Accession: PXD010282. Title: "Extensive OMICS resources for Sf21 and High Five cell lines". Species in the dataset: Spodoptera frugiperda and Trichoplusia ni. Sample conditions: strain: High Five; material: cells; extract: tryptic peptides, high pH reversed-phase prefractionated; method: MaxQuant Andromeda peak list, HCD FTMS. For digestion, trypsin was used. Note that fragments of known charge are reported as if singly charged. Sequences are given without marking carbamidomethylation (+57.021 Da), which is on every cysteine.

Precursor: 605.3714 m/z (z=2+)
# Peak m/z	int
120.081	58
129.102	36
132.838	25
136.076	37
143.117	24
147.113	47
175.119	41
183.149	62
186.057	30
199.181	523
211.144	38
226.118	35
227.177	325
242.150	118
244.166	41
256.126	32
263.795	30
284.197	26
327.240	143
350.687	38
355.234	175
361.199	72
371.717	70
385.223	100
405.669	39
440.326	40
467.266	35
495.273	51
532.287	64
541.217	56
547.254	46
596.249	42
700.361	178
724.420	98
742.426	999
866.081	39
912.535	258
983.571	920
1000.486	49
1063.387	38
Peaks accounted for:
immonium F: 120.081
y1-H2O: 129.102
y1: 147.113
int. LP-CO: 183.149
a2: 199.181
int. LP: 211.144
b2: 227.177
int. LAG: 242.150
a4: 327.240
b4: 355.234
y6^2: 371.717
y3: 385.223
int. PLFH: 495.273
y4: 532.287
y6-H2O: 724.420
y6: 742.426
y8: 912.535
y9: 983.571
Sequences that fit:
* LLAGLPLFHTK, 99%
Molecular formula: C59H96N14O13
Calculated mass: 1208.7281 Da
Explained intensity: 80%
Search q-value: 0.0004
Source protein: Atlastin-like isoform X1 (LOC113501762, A0A7E5WDP5)
Protein positions: 705-715
Order not shown by the fragments: P6-L7, H9-T10